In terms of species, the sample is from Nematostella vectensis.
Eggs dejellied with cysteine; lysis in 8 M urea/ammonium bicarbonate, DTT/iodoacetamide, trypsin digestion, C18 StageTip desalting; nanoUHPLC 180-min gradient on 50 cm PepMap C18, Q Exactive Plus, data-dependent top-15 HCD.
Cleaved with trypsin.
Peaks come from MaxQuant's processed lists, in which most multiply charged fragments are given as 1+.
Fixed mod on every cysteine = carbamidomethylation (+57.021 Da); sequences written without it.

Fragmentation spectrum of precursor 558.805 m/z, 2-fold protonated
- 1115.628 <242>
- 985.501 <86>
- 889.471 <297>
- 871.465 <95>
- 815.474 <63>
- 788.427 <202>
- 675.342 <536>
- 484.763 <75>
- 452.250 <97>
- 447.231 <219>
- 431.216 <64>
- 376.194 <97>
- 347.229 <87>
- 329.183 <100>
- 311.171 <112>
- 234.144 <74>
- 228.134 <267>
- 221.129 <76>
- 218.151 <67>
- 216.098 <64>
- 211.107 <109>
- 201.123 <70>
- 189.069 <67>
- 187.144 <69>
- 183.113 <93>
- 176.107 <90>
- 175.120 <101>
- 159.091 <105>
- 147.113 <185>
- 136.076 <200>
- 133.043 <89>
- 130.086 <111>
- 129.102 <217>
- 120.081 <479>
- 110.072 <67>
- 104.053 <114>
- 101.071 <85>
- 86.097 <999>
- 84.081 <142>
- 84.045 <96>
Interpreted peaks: y1 +R (175.120) | y3 +SN (376.194) | y4 +A (447.231) | y6 +DL (675.342) | y7 +L (788.427) | y8 +T (889.471) | b2 +LN (228.134) | b3 +T (329.183) | y8-H2O (871.465) | y9-H2O (985.501) | b2-NH3 (211.107) | b3-H2O (311.171) | NT internal (216.098) | L/I immonium (86.097)
Peptide: LNTLDLASNR
Confidence: 99%
Formula: C46H81N15O17 | Calculated monoisotopic mass: 1115.5935 Da | Share of listed intensity explained: 51% | Bond coverage: 6 of 9 | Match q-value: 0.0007 | Residues whose order the peaks leave open: L1-N2, D5-L6, S8-N9